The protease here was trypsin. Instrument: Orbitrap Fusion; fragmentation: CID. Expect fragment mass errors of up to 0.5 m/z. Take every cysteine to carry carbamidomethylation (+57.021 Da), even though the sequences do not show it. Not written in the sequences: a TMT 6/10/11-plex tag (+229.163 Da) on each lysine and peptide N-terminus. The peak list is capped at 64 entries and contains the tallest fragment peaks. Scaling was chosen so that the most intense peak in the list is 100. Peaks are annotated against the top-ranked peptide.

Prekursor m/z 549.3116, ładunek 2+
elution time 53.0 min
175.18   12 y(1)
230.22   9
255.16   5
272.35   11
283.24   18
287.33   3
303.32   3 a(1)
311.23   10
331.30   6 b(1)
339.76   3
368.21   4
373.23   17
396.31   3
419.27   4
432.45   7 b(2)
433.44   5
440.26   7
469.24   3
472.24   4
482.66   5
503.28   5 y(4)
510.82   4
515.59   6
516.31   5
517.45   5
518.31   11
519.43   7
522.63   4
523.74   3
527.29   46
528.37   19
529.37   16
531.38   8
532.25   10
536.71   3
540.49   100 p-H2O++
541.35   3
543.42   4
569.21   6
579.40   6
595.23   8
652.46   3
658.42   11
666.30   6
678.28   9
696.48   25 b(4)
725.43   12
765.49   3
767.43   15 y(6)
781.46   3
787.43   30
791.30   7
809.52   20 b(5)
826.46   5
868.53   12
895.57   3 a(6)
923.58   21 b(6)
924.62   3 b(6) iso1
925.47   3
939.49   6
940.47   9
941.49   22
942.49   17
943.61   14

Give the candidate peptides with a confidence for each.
{"TTYTLNR": "99%"}

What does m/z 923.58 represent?
At m/z 923.58 the ion is b(6), which denotes the first 6 residues (TTYTLN), charge 1+.